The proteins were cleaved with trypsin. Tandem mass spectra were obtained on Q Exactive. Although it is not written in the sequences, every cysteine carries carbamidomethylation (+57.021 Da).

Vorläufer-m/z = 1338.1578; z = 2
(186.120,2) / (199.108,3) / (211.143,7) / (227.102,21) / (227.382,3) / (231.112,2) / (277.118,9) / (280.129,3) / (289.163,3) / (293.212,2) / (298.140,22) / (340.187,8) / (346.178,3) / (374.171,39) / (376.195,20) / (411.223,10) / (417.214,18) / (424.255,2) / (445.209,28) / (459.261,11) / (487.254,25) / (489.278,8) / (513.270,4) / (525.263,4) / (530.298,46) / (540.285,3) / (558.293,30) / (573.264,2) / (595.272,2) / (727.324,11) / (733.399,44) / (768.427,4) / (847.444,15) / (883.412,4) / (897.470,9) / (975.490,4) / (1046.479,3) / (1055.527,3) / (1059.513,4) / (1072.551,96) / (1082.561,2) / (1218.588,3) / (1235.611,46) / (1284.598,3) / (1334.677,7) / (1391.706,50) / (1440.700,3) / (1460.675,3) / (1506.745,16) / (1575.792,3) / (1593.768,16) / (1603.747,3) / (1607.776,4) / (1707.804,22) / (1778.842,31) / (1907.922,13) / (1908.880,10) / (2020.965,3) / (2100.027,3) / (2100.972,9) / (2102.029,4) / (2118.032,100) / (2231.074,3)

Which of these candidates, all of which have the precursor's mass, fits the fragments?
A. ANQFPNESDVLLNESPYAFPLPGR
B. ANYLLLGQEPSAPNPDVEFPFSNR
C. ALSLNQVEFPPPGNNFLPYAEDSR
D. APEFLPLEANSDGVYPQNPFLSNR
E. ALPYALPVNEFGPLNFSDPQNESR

Which one? D, APEFLPLEANSDGVYPQNPFLSNR.

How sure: 0.99
Fragment annotation:
ion	m/z
y2	289.163
y3	376.195
y4	489.278
y6	733.399
y7	847.444
y8	975.490
y9	1072.551
y10	1235.611
y11	1334.677
y12	1391.706
y13	1506.745
y14	1593.768
y15	1707.804
y16	1778.842
y18	2020.965
y19	2118.032
y19(2+)	1059.513
y20	2231.074
b3	298.140
b4	445.209
b5	558.293
b7	768.427
b8	897.470
b10	1082.561
b12	1284.598
b14	1440.700
b15	1603.747
y9-NH3	1055.527
y10-NH3	1218.588
y19-H2O	2100.027
y19-NH3	2100.972
b3-H2O	280.129
b5-H2O	540.285
a4	417.214
a5	530.298
PE-CO internal	199.108
LP internal	211.143
PE internal	227.102
EF internal	277.118
PLE internal	340.187
PEF internal	374.171
PLEA internal	411.223
PEFL internal	487.254
PLEAN internal	525.263